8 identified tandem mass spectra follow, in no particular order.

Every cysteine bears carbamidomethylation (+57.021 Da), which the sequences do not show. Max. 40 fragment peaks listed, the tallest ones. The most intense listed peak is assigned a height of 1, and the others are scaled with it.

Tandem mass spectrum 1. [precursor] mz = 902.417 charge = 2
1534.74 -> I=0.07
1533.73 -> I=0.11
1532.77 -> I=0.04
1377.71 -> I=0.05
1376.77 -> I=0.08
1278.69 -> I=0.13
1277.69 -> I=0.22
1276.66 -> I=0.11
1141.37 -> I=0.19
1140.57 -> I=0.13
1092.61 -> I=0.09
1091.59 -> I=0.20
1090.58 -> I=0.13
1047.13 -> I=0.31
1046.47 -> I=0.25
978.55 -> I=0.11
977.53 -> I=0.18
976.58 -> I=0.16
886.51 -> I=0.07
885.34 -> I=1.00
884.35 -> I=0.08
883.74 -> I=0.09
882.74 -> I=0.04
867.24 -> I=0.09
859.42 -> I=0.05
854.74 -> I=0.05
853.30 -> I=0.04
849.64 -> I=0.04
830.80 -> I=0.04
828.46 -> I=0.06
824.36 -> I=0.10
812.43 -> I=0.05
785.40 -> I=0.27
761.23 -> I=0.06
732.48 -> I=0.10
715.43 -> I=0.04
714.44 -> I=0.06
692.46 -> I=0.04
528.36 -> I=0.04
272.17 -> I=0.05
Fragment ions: 272.17 -> y2 | 732.48 -> y6 | 976.58 -> y8 | 1090.58 -> y9 | 1276.66 -> y10 | 528.36 -> b5 | 828.46 -> b7 | 1532.77 -> b13
Interpretation: EAEVVWNPFDDMVPR
Probability correct: 0.90
Theoretical neutral mass: 1802.8298 Da
Bond coverage: 5 of 14
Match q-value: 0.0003
Protein: Uncharacterized protein (CHLRE_04g215950v5, A8J9P9)
Location: 164-178
Species: Chlamydomonas reinhardtii
Residues whose order the peaks leave open: E1-V5, P8-F9, D10-V13, P14-R15

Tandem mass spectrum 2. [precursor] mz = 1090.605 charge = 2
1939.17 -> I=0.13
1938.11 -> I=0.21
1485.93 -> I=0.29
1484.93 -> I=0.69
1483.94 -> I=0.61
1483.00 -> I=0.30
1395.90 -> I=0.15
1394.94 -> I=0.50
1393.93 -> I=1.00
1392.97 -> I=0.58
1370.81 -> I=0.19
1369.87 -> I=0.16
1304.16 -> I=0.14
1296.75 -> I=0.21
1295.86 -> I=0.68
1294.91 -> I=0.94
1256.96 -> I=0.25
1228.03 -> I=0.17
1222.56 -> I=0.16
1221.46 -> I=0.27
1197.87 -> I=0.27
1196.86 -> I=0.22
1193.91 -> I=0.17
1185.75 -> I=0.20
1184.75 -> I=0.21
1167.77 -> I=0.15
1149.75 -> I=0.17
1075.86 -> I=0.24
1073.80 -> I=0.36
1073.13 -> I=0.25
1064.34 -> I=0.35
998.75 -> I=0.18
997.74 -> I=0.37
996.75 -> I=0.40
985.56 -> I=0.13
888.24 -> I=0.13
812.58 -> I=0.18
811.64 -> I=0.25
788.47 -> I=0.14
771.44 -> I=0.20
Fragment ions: 811.64 -> y7 | 996.75 -> y9 | 1196.86 -> y11 | 1295.86 -> y12 | 1392.97 -> y13 | 788.47 -> b7 | 1184.75 -> b11 | 1369.87 -> b13 | 771.44 -> b7-NH3 | 1167.77 -> b11-NH3 | 1185.75 -> b11 13C | 1296.75 -> y12 13C
Interpretation: FLVENGQPVTVGQPIMIIKP
Probability correct: 0.90
Theoretical neutral mass: 2179.2075 Da
Bond coverage: 5 of 19
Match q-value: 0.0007
Protein: Biotin carboxyl carrier protein of acetyl-CoA carboxylase (CHLRE_17g715250v5, A8JDA7)
Location: 209-228
Species: Chlamydomonas reinhardtii
Residues whose order the peaks leave open: F1-Q7, T10-V11, G12-Q13, P14-P20

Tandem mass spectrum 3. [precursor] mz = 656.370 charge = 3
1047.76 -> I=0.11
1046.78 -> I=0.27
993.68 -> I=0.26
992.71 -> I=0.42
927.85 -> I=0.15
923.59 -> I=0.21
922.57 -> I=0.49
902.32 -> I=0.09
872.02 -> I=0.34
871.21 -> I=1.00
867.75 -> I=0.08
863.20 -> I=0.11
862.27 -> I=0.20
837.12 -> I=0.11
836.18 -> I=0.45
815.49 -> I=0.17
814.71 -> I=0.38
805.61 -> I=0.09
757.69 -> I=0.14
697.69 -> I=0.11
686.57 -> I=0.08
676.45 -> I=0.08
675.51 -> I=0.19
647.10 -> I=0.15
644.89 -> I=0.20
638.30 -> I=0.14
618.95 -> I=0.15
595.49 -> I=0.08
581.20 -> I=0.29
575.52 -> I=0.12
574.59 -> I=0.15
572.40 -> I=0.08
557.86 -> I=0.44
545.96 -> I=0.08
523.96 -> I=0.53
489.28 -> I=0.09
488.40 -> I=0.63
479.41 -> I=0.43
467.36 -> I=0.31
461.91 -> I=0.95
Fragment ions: 574.59 -> y6 | 675.51 -> y7 | 488.40 -> y9 2+ | 545.96 -> y10 2+ | 757.69 -> y14 2+ | 814.71 -> y15 2+ | 871.21 -> y16 2+ | 581.20 -> y16 3+ | 927.85 -> y17 2+ | 618.95 -> y17 3+ | 992.71 -> b9 | 647.10 -> b11 2+ | 697.69 -> b12 2+ | 867.75 -> b16 2+ | 862.27 -> y16-H2O 2+ | 902.32 -> b17-H2O 2+ | 676.45 -> y7 13C | 993.68 -> b9 13C
Interpretation: LLINGRPIDYHTGVIASK
Probability correct: 0.99
Theoretical neutral mass: 1966.1000 Da
Bond coverage: 9 of 17
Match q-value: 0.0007
Protein: Dihydrolipoyl dehydrogenase (CHLRE_01g016514v5, A0A2K3E5S1)
Location: 308-325
Species: Chlamydomonas reinhardtii
Residues whose order the peaks leave open: G5-I8, Y10-H11, G13-A16, S17-K18

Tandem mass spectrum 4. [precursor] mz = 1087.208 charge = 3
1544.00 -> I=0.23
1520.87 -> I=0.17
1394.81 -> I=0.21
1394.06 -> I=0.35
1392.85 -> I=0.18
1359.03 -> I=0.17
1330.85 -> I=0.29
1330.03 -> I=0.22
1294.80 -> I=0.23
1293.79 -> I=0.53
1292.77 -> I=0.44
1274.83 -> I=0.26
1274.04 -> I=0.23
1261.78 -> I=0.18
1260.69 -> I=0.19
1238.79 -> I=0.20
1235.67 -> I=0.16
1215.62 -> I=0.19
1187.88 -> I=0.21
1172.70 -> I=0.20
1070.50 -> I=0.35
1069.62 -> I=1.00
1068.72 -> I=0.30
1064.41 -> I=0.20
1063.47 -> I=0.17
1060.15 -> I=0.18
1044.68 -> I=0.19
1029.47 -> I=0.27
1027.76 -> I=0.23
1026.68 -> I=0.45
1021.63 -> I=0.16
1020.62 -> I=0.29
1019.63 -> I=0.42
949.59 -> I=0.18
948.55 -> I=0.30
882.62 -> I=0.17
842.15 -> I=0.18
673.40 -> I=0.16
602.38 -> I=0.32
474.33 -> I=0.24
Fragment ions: 474.33 -> y4 | 602.38 -> y6 | 673.40 -> y7 | 948.55 -> y9 | 1019.63 -> y10 | 1260.69 -> y13 | 1187.88 -> y23 2+ | 1274.04 -> y25 2+ | 1359.03 -> y27 2+ | 1029.47 -> b20 2+ | 1394.06 -> b28 2+ | 1068.72 -> b11-H2O | 1330.03 -> b26 2+ or y26 2+ | 949.59 -> y9 13C | 1020.62 -> y10 13C | 1261.78 -> y13 13C
Interpretation: TLEAEGIATSLYM(+15.99)VFSAAQGIAAM(+15.99)QAGASVIR
Probability correct: 0.90
Theoretical neutral mass: 3258.6265 Da
Bond coverage: 10 of 31
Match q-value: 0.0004
Protein: Uncharacterized protein (CHLRE_14g630847v5, A8IUU3)
Location: 197-228
Species: Chlamydomonas reinhardtii
Residues whose order the peaks leave open: T1-E5, G6-I7, A8-T9, S10-Q19, I21-A22, M24-Q25, G27-A28, S29-R32

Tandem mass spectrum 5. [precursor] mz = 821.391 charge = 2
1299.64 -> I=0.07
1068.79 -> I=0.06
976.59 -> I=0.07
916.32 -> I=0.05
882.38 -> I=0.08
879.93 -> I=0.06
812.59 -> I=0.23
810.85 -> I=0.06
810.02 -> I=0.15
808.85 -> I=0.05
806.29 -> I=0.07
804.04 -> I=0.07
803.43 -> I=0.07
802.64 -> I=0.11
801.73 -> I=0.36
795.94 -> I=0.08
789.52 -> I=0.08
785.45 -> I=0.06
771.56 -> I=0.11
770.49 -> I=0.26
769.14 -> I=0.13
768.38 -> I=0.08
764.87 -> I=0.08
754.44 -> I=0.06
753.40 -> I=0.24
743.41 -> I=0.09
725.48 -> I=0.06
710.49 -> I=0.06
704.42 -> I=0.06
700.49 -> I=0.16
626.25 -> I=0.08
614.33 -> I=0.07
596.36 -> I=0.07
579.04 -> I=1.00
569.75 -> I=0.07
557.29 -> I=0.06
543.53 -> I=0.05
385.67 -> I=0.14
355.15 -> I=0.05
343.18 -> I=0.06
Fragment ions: 770.49 -> y7 | 385.67 -> y7 2+ | 543.53 -> y10 2+ | 579.04 -> y11 2+ | 700.49 -> y13 2+ | 764.87 -> y14 2+ | 557.29 -> b5 | 743.41 -> b7 | 1299.64 -> b12 | 753.40 -> y7-NH3 | 882.38 -> y8-NH3 | 626.25 -> b6-H2O | 812.59 -> prec-H2O 2+ | 754.44 -> y7-NH3 13C | 771.56 -> y7 13C
Interpretation: (+42.01)-AEQDASVEPSSRPAR
Probability correct: 0.99
Theoretical neutral mass: 1640.7754 Da
Bond coverage: 7 of 14
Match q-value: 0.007
Protein: Uncharacterized protein (CHLRE_12g510950v5, A0A2K3D2K4)
Location: 2-16
Species: Chlamydomonas reinhardtii
Residues whose order the peaks leave open: Q3-D4, S6-V7, P9-R12, P13-R15

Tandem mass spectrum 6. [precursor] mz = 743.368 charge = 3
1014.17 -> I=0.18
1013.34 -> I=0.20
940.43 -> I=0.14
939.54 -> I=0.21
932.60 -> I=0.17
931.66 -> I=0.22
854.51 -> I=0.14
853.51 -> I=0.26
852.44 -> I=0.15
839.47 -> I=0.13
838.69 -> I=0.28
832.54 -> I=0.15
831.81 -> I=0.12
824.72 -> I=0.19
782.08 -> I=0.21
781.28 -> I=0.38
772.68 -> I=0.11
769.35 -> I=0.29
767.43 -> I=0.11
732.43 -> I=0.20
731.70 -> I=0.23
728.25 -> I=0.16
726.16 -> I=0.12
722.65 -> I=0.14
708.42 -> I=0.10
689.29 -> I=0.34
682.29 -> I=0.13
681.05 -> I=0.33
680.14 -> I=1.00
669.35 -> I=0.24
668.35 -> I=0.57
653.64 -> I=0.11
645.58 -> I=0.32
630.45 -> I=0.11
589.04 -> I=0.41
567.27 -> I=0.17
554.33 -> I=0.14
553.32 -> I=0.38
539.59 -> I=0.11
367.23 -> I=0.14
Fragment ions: 367.23 -> y3 | 553.32 -> y5 | 668.35 -> y6 | 852.44 -> y8 | 939.54 -> y9 | 539.59 -> b11 2+ | 589.04 -> b12 2+ | 645.58 -> b13 2+ | 689.29 -> b14 2+ | 781.28 -> b16 2+ | 838.69 -> b17 2+ | 931.66 -> b19 2+ | 680.14 -> b14-H2O 2+ | 554.33 -> y5 13C | 669.35 -> y6 13C | 940.43 -> y9 13C
Interpretation: DASLGGKDSVFVISLADGEYGK
Probability correct: 0.90
Theoretical neutral mass: 2227.1008 Da
Bond coverage: 7 of 21
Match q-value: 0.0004
Protein: Methanethiol oxidase (CHLRE_13g585000v5, A0A2K3D0M7)
Location: 52-73
Species: Chlamydomonas reinhardtii
Residues whose order the peaks leave open: D1-F11, L15-A16, G18-E19, Y20-K22

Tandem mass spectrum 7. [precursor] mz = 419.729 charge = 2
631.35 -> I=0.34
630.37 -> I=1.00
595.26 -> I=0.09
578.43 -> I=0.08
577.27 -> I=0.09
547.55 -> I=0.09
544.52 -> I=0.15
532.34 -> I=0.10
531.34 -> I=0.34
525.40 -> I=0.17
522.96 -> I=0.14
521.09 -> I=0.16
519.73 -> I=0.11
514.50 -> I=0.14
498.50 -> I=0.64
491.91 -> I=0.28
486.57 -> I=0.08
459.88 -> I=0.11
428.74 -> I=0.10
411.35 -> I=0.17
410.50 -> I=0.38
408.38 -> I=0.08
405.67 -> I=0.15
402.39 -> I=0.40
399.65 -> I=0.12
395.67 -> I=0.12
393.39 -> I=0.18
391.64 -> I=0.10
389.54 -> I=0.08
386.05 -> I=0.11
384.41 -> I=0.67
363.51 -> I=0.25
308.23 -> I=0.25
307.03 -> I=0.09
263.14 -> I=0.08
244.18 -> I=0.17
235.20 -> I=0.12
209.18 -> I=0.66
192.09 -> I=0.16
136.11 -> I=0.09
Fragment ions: 244.18 -> y2 | 531.34 -> y4 | 630.37 -> y5 | 384.41 -> y6 2+ | 209.18 -> b2 | 308.23 -> b3 | 595.26 -> b5 | 577.27 -> b5-H2O | 410.50 -> prec-H2O 2+ | 532.34 -> y4 13C | 631.35 -> y5 13C
Interpretation: AHVTWPK
Probability correct: 0.98
Theoretical neutral mass: 837.4497 Da
Bond coverage: 4 of 6
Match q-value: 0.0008
Protein: Serine hydroxymethyltransferase (shmt, Q8W4V3)
Location: 49-55
Species: Chlamydomonas reinhardtii
Residues whose order the peaks leave open: T4-W5, P6-K7

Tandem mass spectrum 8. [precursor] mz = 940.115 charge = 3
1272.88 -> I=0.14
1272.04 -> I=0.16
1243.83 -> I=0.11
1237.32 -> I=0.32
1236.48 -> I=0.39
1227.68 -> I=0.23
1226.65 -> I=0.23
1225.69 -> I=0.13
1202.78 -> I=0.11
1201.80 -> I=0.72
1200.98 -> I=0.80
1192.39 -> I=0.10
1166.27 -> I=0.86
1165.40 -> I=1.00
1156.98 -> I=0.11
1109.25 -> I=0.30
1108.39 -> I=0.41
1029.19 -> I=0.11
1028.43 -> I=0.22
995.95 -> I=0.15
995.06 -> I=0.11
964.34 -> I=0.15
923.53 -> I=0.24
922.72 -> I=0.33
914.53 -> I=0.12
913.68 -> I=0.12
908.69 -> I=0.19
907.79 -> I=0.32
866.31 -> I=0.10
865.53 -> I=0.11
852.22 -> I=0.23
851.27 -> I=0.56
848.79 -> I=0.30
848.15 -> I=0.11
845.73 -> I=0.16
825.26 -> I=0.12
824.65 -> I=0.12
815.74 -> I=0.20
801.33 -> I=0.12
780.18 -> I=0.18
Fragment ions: 780.18 -> y13 2+ | 815.74 -> y14 2+ | 851.27 -> y15 2+ | 907.79 -> y16 2+ | 964.34 -> y17 2+ | 1028.43 -> y18 2+ | 1108.39 -> y19 2+ | 1165.40 -> y20 2+ | 1200.98 -> y21 2+ | 1236.48 -> y22 2+ | 1272.04 -> y23 2+
Interpretation: EFAAANCQLIAASTDTEETHLAWIR
Probability correct: 0.90
Theoretical neutral mass: 2817.3392 Da
Bond coverage: 11 of 24
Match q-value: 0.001
Protein: thioredoxin-dependent peroxiredoxin (CHLRE_17g743897v5, A0A2K3CRX7)
Location: 135-159
Species: Chlamydomonas reinhardtii
Residues whose order the peaks leave open: E1-F2, S13-R25

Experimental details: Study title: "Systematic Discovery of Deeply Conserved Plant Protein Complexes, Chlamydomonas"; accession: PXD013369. The biological material was derived from Chlamydomonas reinhardtii. Conditions of this sample: run type: fraction series; strain: UTEX 2337 (cell wall-less); material: whole cells; extract: nuclear extract (CelLytic PN kit); method: size exclusion fractionation (BioSep-SEC-s4000), Orbitrap Fusion; fraction: 34. The digest was prepared with trypsin. Fragment m/z values are accurate only to about 0.5.